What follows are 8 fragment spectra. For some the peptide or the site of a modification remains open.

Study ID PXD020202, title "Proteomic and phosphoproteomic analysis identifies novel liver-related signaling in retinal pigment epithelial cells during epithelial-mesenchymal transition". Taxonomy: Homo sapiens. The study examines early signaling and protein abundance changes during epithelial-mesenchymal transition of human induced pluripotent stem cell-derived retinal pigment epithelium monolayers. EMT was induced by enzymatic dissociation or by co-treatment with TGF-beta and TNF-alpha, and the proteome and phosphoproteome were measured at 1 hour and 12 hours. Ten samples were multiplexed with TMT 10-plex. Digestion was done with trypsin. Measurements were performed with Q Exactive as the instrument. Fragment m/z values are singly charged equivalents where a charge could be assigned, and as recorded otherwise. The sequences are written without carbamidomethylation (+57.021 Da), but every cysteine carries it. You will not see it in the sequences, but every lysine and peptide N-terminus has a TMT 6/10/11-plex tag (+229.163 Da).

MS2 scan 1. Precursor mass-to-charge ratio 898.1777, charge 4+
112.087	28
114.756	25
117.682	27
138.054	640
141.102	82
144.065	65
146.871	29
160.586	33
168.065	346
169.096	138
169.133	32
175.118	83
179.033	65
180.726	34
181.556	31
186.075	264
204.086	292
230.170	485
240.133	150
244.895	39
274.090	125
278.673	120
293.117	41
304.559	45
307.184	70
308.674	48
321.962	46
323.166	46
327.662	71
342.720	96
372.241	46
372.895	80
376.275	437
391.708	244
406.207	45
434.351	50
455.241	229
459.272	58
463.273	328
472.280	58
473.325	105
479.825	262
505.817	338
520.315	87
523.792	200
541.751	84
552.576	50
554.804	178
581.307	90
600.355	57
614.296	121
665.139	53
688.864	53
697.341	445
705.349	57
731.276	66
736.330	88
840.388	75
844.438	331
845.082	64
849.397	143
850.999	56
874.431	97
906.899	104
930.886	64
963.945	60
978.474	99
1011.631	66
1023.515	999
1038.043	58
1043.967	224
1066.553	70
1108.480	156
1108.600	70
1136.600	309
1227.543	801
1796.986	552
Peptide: RS[Phospho]TGVVNIPAAECLDEYEDDEAGQKER [45%]; or RST[Phospho]GVVNIPAAECLDEYEDDEAGQKER [45%]
Localization is not certain.
Organism: Homo sapiens
Interpreted peaks for the leading candidate: b7 (1023.515) | y19^2 (1227.543) | whole tag (230.170) | b7-H3PO4^2 (463.273) | b8 (1136.600) | b6^2 (455.241) | y7^2 (523.792) | int(PAA) (240.133) | y12^2 (849.397) | b3-H3PO4^2 (278.673) | y13^2 (906.899) | y8^2 (581.307) | y1 (175.118) | y12-H2O^2 (840.388) | b3^2 (327.662) | a8 (1108.600) | b4-H3PO4^2 (307.184) | y6^2 (459.272) | R-NH3 immonium (112.087)

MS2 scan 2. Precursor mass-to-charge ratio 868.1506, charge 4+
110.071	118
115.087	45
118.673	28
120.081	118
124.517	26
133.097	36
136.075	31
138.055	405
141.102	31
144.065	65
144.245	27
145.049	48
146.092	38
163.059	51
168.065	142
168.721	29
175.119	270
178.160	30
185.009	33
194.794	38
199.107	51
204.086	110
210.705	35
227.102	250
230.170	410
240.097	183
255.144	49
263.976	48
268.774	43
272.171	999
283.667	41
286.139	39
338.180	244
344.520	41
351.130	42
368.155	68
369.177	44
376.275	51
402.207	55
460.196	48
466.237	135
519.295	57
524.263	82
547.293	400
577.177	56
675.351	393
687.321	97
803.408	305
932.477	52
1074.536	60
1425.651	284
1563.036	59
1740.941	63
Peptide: STEQQQAAPEPDPSTM[Oxidation]TPQEQQQYWYR [90%]
Mods: oxidation on M16
Bonds covered: 8 of 26
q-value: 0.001
Organism: Homo sapiens
Interpreted peaks: whole tag (230.170) | b3 (547.293) | b4 (675.351) | b5 (803.408) | y10 (1425.651) | y1 (175.119) | y2 (338.180) | y4 (687.321) | y3 (524.263) | a3 (519.295) | int(AAPE) (369.177) | int(PST) (286.139) | Y immonium (136.075)

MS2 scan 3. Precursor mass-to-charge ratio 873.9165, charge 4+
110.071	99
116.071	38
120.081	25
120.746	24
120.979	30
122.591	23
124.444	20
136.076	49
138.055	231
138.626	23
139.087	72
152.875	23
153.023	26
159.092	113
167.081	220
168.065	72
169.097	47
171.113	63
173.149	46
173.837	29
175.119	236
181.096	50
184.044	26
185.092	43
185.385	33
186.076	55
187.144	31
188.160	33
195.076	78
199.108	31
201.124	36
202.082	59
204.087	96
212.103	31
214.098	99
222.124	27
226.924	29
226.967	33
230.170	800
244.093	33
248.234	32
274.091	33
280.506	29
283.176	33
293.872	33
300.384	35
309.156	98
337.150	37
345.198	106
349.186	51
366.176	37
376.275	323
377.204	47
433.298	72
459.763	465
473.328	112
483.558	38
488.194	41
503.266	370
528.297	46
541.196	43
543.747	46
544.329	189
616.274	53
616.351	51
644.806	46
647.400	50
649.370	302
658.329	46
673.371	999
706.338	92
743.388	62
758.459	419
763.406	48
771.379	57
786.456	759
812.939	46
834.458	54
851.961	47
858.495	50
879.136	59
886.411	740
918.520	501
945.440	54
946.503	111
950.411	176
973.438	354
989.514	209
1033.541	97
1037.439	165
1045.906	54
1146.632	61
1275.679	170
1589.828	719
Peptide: M[Oxidation]TNNEDSLS[Phospho]PTSSTLSNLELDAAEKDR [85%]; or M[Oxidation]TNNEDSLSPT[Phospho]SSTLSNLELDAAEKDR [10%]
Localization is not certain.
Mods: oxidation on M1 and phosphorylation on S9
Bonds covered: 13 of 26
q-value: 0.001
Organism: Homo sapiens
Interpreted peaks for the leading candidate: int(AEKD) (673.371) | whole tag (230.170) | b6-CH4SO (886.411) | y12 (1589.828) | y6 (918.520) | y6^2 (459.763) | b7-CH4SO (973.438) | y1 (175.119) | y16^2 (989.514) | b6 (950.411) | y9 (1275.679) | b7 (1037.439) | y7 (1033.541) | b4 (706.338) | y11-NH3^2 (743.388) | y8 (1146.632) | b5-CH4SO (771.379) | y3 (647.400) | y13^2 (851.961) | b1 (377.204) | b3-CH4SO (528.297)

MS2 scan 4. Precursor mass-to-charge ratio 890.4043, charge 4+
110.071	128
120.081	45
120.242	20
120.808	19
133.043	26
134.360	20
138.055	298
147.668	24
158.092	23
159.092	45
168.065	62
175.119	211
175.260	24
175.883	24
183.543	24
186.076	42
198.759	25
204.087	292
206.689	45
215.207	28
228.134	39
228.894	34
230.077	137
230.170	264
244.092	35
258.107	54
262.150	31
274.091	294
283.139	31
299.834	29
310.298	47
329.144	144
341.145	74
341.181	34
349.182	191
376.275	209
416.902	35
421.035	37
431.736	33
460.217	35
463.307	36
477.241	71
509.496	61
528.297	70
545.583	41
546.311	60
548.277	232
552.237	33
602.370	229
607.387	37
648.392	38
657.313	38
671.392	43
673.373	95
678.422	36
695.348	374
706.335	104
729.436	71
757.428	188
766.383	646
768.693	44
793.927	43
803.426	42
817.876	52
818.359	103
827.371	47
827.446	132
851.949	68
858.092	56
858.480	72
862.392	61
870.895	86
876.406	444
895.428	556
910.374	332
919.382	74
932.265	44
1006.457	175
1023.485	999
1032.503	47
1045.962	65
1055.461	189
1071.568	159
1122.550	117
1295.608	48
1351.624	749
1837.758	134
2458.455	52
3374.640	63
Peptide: SASACST[Phospho]PTHTPQDSLTGVGGDVQEAFAQSSR [50%]; or SASACS[Phospho]TPTHTPQDSLTGVGGDVQEAFAQSSR [25%]; or SASACSTPTHT[Phospho]PQDSLTGVGGDVQEAFAQSSR [15%]
Localization is not certain.
Organism: Homo sapiens
Interpreted peaks for the leading candidate: y9 (1023.485) | y13 (1351.624) | y7 (766.383) | y8 (895.428) | b7-H3PO4 (876.406) | y6 (695.348) | b15-H2O^2 (910.374) | whole tag (230.170) | y5 (548.277) | y1 (175.119) | y3 (349.182) | y9-NH3 (1006.457) | int(QEA) (329.144) | int(GGD) (230.077) | b15 (1837.758) | H immonium (110.071) | y10 (1122.550) | b5 (706.335) | b13^2 (818.359) | b15^2 (919.382) | int(PQD) (341.145) | y4 (477.241) | b4-H2O (528.297) | b18-H2O^2 (1045.962) | b4 (546.311) | int(QE) (258.107) | F immonium (120.081) | int(VQ) (228.134) | y4-NH3 (460.217) | int(QD) (244.092) | y2 (262.150) | C(cam) immonium (133.043) | y1-NH3 (158.092)

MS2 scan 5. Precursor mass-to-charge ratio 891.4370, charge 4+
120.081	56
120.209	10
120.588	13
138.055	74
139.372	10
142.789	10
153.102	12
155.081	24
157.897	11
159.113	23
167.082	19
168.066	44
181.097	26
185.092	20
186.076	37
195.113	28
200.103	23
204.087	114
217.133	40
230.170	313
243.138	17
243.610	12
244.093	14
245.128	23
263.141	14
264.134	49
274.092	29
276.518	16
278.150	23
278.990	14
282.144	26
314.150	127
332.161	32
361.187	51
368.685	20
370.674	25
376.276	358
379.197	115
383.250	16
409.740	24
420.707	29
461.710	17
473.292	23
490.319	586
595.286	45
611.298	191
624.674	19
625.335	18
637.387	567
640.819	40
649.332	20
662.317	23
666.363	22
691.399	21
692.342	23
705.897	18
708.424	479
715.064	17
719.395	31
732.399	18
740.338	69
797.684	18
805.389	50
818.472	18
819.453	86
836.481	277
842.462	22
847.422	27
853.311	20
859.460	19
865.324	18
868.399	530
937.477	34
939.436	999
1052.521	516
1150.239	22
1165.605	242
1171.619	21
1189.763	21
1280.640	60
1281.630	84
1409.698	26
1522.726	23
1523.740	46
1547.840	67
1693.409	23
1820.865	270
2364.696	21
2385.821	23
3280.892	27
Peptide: HEDEQALLDQNSQT[Phospho]PPPSPFSVQAFNK [90%]
Mods: phosphorylation on T14
Bonds covered: 15 of 26
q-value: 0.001
Organism: Homo sapiens
Interpreted peaks: b6 (939.436) | y2 (490.319) | y3 (637.387) | b5 (868.399) | b7 (1052.521) | y4 (708.424) | y1 (376.276) | whole tag (230.170) | y5 (836.481) | b14-H3PO4 (1820.865) | b8 (1165.605) | b3 (611.298) | int(SPF-H2O) (314.150) | int(PPPS) (379.197) | y5-NH3 (819.453) | b4 (740.338) | y12 (1547.840) | b9 (1280.640) | F immonium (120.081) | b12^2 (805.389) | int(PPS-H2O) (264.134) | int(PF-CO) (217.133) | b9^2 (640.819) | int(SPF) (332.161) | int(PP) (195.113) | int(PPS) (282.144) | b4^2 (370.674) | int(PF) (245.128) | int(QA) (200.103) | y2-NH3 (473.292) | b11 (1522.726) | y4-NH3 (691.399) | int(PS) (185.092) | int(PS-H2O) (167.082) | b6-NH3^2 (461.710) | int(DQ) (244.093)

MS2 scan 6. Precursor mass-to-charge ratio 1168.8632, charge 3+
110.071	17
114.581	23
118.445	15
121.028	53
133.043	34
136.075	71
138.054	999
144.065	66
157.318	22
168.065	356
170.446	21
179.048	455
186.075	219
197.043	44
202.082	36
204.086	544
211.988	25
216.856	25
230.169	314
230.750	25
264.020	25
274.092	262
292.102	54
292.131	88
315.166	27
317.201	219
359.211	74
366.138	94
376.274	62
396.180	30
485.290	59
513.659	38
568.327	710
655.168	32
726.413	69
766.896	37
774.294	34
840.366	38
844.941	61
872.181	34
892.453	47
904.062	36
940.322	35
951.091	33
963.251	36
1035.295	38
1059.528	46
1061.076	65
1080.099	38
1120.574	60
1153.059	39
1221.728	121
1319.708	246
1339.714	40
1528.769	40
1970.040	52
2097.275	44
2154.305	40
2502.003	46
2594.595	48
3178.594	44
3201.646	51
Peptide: SPAT[Phospho]PQAKPDGVTATAADEEEDEYSGGLC [60%]; or none of these [40%]
Interpreted peaks: b4-H3PO4 (568.327) | y1 (179.048) | whole tag (230.169) | b8 (1319.708) | b1 (317.201) | b8-H3PO4 (1221.728) | y2 (292.131) | Y immonium (136.075) | b3 (485.290) | int(SGG) (202.082) | C(cam) immonium (133.043) | int(ATAA) (315.166)

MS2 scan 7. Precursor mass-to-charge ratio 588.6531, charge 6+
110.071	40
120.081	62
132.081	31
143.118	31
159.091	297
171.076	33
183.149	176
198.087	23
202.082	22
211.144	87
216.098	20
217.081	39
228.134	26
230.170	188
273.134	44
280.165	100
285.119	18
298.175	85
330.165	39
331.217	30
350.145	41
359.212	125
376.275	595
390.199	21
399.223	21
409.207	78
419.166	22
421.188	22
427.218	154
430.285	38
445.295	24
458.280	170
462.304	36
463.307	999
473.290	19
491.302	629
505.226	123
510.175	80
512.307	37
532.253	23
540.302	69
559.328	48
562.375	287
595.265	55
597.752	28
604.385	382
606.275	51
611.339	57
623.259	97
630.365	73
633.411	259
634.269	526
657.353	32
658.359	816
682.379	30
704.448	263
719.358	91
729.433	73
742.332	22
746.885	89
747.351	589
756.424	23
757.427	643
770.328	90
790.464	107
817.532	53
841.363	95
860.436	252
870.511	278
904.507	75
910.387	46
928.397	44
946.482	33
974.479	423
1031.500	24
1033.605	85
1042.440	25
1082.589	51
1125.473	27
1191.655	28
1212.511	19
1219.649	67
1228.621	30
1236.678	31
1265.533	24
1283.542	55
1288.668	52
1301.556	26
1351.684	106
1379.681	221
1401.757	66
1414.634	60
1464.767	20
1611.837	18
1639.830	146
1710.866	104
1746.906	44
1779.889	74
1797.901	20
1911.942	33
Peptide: EVEAVIPDHCIFASNTSALPISEIAAVSK [99%]
Mods: only the fixed ones
Bonds covered: 20 of 28
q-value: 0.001
Organism: Homo sapiens
Interpreted peaks: y2 (463.307) | b4 (658.359) | b5 (757.427) | y1 (376.275) | y3 (562.375) | b6 (870.511) | y5 (704.448) | y4 (633.411) | b10 (1379.681) | whole tag (230.170) | int(IP-CO) (183.149) | b2 (458.280) | int(PISE) (427.218) | b12 (1639.830) | b1 (359.212) | a10 (1351.684) | b13 (1710.866) | int(PIS-H2O) (280.165) | int(PDHCI) (623.259) | int(PDHCIF) (770.328) | b11^2 (746.885) | int(IP) (211.144) | y8 (1033.605) | int(PIS) (298.175) | int(PDHC) (510.175) | b14-H2O (1779.889) | a5 (729.433) | a4 (630.365) | int(PISEI) (540.302) | b9 (1219.649) | F immonium (120.081) | int(PISEIA) (611.339) | y6 (817.532) | b8 (1082.589) | a3 (559.328) | int(PDH) (350.145) | H immonium (110.071) | int(SE) (217.081) | int(ISE) (330.165) | a2 (430.285) | b15 (1911.942) | a1 (331.217) | a9 (1191.655) | y2-H2O (445.295) | int(NT-H2O) (198.087) | int(CIF) (421.188) | int(SN) (202.082) | int(VEAV) (399.223) | int(NT) (216.098) | b14 (1797.901) | a12 (1611.837)

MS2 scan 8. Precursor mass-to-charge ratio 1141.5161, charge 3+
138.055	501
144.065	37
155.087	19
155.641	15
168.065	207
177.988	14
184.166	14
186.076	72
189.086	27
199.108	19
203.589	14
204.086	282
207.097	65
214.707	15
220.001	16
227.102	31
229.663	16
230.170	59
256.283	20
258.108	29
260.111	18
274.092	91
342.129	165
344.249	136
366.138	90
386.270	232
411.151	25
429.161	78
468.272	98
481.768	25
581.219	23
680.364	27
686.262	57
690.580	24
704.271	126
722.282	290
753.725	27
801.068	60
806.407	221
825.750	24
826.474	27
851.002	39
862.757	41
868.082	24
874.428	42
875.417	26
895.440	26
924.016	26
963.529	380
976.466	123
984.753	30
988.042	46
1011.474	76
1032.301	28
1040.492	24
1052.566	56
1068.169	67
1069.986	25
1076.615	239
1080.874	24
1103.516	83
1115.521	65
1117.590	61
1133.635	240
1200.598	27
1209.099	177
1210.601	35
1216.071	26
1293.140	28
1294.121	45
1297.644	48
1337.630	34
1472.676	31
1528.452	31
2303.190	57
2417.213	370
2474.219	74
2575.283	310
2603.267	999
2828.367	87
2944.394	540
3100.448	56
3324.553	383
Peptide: RPGTQGHLGPEKEEEES[Phospho]DGEPEDSSTS [99%]
Mods: phosphorylation on S17
Bonds covered: 11 of 26
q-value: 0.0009
Organism: Homo sapiens
Interpreted peaks: b20-H3PO4 (2603.267) | b23-H3PO4 (2944.394) | b7 (963.529) | b18-H3PO4 (2417.213) | y7 (722.282) | b9 (1133.635) | b8 (1076.615) | b1 (386.270) | b18-H3PO4^2 (1209.099) | int(PED) (342.129) | y7-H2O (704.271) | int(PEDS) (429.161) | b19-H3PO4 (2474.219) | y2 (207.097) | whole tag (230.170) | b15^2 (1052.566) | b14^2 (988.042) | int(PE) (227.102) | b6 (826.474) | b11^2 (680.364) | y2-H2O (189.086) | b17^2 (1200.598) | int(PE-CO) (199.108)